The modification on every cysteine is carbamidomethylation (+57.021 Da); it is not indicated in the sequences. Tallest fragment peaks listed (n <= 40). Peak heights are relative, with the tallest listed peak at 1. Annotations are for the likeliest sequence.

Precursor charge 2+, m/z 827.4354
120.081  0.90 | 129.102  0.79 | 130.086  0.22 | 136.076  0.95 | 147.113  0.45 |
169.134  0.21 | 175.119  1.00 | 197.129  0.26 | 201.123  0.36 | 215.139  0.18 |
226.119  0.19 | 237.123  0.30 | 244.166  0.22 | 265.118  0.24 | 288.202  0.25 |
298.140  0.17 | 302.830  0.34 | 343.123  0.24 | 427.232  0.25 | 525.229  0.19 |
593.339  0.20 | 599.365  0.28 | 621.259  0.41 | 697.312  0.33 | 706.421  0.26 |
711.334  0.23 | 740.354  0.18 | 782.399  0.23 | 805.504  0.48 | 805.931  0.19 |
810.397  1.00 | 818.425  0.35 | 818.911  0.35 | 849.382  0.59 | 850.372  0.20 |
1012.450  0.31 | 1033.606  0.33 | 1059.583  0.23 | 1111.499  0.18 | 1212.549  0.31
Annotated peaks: 175.119 (y1), 593.339 (y5), 706.421 (y6), 805.504 (y7), 1033.606 (y9), 621.259 (b5), 849.382 (b7), 818.425 (precursor-H2O++), 818.911 (precursor-NH3++), 197.129 (LT-H2O internal), 215.139 (LT internal), 120.081 (F immonium), 136.076 (Y immonium)
Best match: YGREDLDVLGLTFR
Match probability: 0.90
Alternatives: -
Modified residues: none; Molecular formula: C74H116N20O23; Monoisotopic mass: 1652.8522 Da; Share of listed intensity explained: 44%; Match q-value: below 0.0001; Protein: Beta-arrestin-1 (Arrb1, Q8BWG8); Organism: Mus musculus; Observed mass: 1652.856 Da; Stretches of unproven order: Y1-D5, L6-D7, G10-F13

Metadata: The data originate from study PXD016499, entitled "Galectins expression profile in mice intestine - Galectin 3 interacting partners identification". Sample species: Mus musculus. The study asks whether glycolipid- and galectin-driven (GL-Lect) endocytosis operates in mouse intestinal enterocytes. Galectins in jejunum enterocyte lysates were enriched with lactose beads and identified by MS. His-tagged galectin-3 bound to jejunum (versus PBS alone) was pulled down with Ni-NTA to identify its binding partners. Recorded for this sample: strain: C57BL/6; material: jejunum enterocytes. Enzyme: trypsin. Fragmentation technique: HCD.